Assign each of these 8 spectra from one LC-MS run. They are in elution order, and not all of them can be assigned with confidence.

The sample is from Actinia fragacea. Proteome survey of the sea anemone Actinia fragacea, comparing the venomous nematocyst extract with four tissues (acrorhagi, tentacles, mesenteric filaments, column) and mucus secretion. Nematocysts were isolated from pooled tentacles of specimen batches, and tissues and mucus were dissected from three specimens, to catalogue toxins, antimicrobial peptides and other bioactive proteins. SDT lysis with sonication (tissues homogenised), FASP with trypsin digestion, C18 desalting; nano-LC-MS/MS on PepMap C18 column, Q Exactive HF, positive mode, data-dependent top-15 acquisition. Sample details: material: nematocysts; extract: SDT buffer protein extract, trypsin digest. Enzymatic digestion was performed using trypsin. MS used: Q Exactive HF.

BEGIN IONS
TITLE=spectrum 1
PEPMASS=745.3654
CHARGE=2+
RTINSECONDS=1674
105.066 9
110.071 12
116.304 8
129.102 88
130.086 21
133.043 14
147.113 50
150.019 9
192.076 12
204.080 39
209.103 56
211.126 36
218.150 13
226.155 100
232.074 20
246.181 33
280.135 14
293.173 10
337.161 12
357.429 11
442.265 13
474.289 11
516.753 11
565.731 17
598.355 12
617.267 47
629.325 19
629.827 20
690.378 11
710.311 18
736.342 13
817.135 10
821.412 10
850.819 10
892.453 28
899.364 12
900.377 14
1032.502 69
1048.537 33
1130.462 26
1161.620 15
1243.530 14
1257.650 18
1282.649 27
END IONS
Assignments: y1-H2O (129.102), y1-NH3 (130.086), a1 (133.043), y1 (147.113), a2 (204.080), b2 (232.074), y2 (246.181), y4 (474.289), y9²⁺ (516.753), b10²⁺ (565.731), y11²⁺ (629.325), y11²⁺ 13C (629.827), p-NH3²⁺ (736.342), y9 (1032.502), b10 (1130.462), b11 (1243.530), y11 (1257.650)
Candidates, best first: {"C[Carbamidomethyl]APKPC[Carbamidomethyl]SVDDIVK via the M+1 peak": "high, 99%"}

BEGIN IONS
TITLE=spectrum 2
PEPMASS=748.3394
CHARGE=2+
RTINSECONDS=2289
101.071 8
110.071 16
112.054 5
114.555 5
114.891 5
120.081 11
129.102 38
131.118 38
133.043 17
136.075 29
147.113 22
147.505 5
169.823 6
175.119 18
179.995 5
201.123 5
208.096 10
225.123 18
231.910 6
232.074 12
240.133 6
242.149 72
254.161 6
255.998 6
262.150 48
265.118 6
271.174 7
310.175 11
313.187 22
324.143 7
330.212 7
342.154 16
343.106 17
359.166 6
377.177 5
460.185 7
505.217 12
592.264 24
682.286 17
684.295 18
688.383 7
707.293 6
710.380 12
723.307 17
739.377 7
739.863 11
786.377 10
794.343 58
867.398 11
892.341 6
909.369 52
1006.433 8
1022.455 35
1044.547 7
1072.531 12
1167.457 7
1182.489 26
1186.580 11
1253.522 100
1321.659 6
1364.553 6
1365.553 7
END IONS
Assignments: Imm-Q (101.071), Imm-C(cam) (133.043), y1 (175.119), b2-NH3 (225.123), internal AC[Carbamidomethyl] (232.074), b2 (242.149), y2 (262.150), b3 (313.187), y3-H2O (359.166), y3 (377.177), internal AC[Carbamidomethyl]LD (460.185), y5 (592.264), y12-H2O²⁺ (682.286), b6-NH3 (684.295), y6 (723.307), y7 (794.343), y8-NH3 (892.341), y8 (909.369), y9 (1022.455), y10 (1182.489), y11 (1253.522), y12-NH3 (1364.553), y12-NH3 13C (1365.553)
Candidates, best first: {"IQAC[Carbamidomethyl]LDAMTNDSR via the M+1 peak": "high, 99%"}

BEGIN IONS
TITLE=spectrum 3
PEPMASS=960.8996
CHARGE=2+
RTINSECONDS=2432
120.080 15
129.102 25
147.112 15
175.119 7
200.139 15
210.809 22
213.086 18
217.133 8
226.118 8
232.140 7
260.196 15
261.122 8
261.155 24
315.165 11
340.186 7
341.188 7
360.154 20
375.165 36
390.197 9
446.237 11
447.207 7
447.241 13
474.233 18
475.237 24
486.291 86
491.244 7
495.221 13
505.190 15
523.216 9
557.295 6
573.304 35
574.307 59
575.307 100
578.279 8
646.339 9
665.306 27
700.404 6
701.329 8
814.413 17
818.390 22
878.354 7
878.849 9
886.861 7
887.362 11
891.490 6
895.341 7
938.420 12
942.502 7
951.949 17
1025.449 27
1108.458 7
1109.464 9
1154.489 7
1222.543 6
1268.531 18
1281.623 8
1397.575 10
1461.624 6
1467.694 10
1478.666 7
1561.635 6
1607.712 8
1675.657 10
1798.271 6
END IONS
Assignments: Imm-F (120.080), y1-H2O (129.102), y1 (147.112), a2 (217.133), y2 (261.155), b3 (360.154), y3 (390.197), y4 (491.244), a4 (495.221), internal PDYE (505.190), b4 (523.216), y5 (578.279), y6 (665.306), y15-NH3²⁺ (878.354), y15-NH3²⁺ 13C (878.849), y15²⁺ (886.861), y15²⁺ 13C (887.362), b7 (895.341), y8 (938.420), y9 (1025.449), y10 (1154.489), y11 (1268.531), y12 (1397.575), y14 (1675.657)
Candidates, best first: {"FPDYENESC[Carbamidomethyl]ISSTENK via the M+1 peak": "high, 99%"}

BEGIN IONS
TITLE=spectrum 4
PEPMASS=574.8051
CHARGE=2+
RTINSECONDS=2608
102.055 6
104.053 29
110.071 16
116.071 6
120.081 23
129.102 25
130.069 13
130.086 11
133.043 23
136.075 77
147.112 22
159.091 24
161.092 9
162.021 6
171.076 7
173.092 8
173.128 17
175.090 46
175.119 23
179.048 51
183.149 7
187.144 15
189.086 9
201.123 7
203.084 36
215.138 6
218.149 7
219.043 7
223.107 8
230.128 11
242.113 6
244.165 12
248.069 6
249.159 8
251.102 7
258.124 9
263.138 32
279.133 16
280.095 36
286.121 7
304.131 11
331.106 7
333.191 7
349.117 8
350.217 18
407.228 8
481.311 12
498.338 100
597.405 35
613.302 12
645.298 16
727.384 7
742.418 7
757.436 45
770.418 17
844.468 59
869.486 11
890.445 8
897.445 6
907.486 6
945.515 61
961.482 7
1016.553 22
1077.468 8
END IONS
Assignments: Imm-M (104.053), Imm-C(cam) (133.043), internal TS-CO (161.092), internal TS-H2O (171.076), internal AT (173.092), a2 (175.090), y1 (175.119), internal TS (189.086), b2 (203.084), internal SC[Carbamidomethyl] (248.069), b3-H2O (286.121), b3 (304.131), internal TSC[Carbamidomethyl]-H2O (331.106), internal TSC[Carbamidomethyl] (349.117), y4-NH3 (481.311), y4 (498.338), y5 (597.405), y6 (757.436), y7 (844.468), y8 (945.515), y9 (1016.553)
Candidates, best first: {"MATSC[Carbamidomethyl]VPILR via the M+1 peak": "high, 99%"}

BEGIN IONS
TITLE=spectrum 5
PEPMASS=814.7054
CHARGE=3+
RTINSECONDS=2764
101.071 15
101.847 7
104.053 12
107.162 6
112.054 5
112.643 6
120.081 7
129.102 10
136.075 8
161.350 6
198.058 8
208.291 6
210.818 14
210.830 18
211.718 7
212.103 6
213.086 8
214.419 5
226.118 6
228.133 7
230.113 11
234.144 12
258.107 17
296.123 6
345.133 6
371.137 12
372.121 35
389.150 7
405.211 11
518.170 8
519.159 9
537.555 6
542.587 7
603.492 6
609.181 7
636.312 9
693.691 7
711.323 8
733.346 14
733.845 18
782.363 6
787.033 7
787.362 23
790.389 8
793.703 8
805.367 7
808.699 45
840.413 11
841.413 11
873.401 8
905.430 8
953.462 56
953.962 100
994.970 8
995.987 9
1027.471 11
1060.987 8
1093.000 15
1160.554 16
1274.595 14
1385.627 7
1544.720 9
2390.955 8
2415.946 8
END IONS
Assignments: a1 (101.071), Imm-M (104.053), Imm-F (120.081), y1-H2O (129.102), a2 (230.113), y2 (234.144), b2 (258.107), b3-H2O (371.137), b3-NH3 (372.121), b3 (389.150), internal VASF (405.211), b4-H2O (518.170), b4-NH3 (519.159), y6 (711.323), y13²⁺ (733.346), y13²⁺ 13C (733.845), y7 (782.363), p-NH3³⁺ (808.699), y15²⁺ (840.413), y17²⁺ (953.462), y17²⁺ 13C (953.962)
Candidates, best first: {"QEMM[Oxidation]PETLPDRSEVASFDQSK via the M+1 peak": "fairly high, 90%"}

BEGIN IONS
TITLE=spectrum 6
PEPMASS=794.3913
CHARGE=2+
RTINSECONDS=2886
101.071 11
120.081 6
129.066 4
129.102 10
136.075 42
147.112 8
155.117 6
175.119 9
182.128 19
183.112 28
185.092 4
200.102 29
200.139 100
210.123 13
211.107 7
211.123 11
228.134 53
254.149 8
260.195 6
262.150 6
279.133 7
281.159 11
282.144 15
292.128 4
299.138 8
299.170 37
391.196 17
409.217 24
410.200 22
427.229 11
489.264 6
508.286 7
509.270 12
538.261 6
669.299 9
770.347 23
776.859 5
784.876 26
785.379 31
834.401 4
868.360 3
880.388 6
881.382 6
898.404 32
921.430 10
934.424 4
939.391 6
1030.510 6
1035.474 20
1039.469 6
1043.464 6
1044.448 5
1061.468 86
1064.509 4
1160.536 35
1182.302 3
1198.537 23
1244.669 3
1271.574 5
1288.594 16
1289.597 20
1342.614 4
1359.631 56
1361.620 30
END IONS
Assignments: a1 (101.071), Imm-F (120.081), Imm-Y (136.075), y1 (175.119), internal AQ (200.102), a2 (200.139), b2-H2O (210.123), b2-NH3 (211.107), b2 (228.134), y2 (262.150), b3-H2O (281.159), b3-NH3 (282.144), internal YQ (292.128), b3 (299.170), internal QVY (391.196), y3 (409.217), b4-NH3 (410.200), b4 (427.229), b5-H2O (508.286), b5-NH3 (509.270), y4 (538.261), y5 (669.299), y6 (770.347), p-H2O²⁺ (784.876), p-H2O²⁺ 13C (785.379), y7-H2O (880.388), y7-NH3 (881.382), y7 (898.404), y8-H2O (1043.464), y8-NH3 (1044.448), y8 (1061.468), y9 (1160.536), y10-NH3 (1271.574), y10 (1288.594), y10 13C (1289.597), y11-NH3 (1342.614), y11 (1359.631)
Candidates, best first: {"QVAQVYQTMEFSR via the M+1 peak": "high, 99%"}

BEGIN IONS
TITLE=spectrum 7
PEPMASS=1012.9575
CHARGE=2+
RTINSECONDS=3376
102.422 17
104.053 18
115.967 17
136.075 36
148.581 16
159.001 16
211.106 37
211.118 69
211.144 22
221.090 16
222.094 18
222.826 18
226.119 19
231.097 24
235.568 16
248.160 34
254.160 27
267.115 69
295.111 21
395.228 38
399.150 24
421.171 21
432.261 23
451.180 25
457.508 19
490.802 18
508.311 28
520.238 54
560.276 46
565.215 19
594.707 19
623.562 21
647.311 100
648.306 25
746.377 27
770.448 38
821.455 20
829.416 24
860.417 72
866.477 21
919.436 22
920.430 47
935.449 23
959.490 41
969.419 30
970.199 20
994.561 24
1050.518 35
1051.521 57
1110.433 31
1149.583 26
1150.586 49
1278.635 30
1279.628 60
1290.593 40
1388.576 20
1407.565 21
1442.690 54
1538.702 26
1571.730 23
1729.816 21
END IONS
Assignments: Imm-M (104.053), Imm-Y (136.075), y2 (248.160), a2 (267.115), b2 (295.111), y3 (395.228), y4 (508.311), y7 (821.455), y9 (1050.518), y9 13C (1051.521), y10 (1149.583), y10 13C (1150.586), y11 (1278.635), y11 13C (1279.628)
Candidates, best first: {"MYGTEYEVNDNAQLFTK via the M+2 peak": "medium, 65%", "MYGTEYEVN[Deamidated]DNAQLFTK via the M+1 peak": "very low, 30%"}
Either deamidation, or the instrument picked a heavier isotope.

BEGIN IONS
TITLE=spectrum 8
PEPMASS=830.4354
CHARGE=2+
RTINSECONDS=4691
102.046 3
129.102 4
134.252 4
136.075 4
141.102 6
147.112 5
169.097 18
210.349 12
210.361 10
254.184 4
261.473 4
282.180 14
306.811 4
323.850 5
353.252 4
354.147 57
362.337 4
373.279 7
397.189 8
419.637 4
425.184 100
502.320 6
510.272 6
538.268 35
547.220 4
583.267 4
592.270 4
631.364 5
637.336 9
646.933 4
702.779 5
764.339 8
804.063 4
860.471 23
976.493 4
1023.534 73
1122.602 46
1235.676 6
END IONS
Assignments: y1-H2O (129.102), Imm-Y (136.075), internal PA-CO (141.102), y1 (147.112), internal PA (169.097), internal LPA (282.180), b3 (354.147), y3 (373.279), a4 (397.189), b4 (425.184), y4 (502.320), a5 (510.272), b5 (538.268), y5 (631.364), b6 (637.336), y7 (860.471), y8 (1023.534), y9 (1122.602), y10 (1235.676)
Candidates, best first: {"C[Pyro-carbamidomethyl]LPALVYTQEELLK": "medium, 70%", "another sequence or form": "very low, 30%"}